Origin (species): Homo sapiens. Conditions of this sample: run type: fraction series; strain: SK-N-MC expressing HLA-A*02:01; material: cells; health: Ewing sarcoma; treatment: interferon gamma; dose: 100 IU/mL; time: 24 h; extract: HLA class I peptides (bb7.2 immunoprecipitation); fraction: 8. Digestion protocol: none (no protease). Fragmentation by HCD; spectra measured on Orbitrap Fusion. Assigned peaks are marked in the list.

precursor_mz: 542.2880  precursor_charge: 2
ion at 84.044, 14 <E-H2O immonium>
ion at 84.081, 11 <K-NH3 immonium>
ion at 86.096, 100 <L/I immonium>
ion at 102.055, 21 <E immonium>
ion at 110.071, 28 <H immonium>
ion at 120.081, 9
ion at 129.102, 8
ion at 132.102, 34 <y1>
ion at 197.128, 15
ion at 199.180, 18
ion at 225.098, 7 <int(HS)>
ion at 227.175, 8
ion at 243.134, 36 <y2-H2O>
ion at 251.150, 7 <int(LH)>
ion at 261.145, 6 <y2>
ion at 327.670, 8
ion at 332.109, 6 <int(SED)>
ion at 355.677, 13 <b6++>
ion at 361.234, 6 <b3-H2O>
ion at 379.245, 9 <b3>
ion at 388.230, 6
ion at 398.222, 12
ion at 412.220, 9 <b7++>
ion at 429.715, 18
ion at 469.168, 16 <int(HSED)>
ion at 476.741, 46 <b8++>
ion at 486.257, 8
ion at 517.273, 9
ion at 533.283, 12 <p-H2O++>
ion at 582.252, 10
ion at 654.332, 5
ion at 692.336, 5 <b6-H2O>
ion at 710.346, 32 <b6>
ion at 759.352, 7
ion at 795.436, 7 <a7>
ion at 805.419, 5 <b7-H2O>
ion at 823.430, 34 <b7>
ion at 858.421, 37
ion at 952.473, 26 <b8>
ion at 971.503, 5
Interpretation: KLHSEDIEL
Est. probability: 0.99
Molecular formula: C47H78N12O17
Calculated monoisotopic mass: 1082.5608 Da
Precursor error: +0.6 ppm
Backbone bonds with an ion: 4 of 8
Residues whose order the peaks leave open: K1-H3, S4-D6
Probable co-eluting peptide: ILFGHENRV, 2+, precursor 542.80. Ions: b2 227.175; y3 388.230; y4 517.273; y5 654.332; y7 858.421; y8 971.503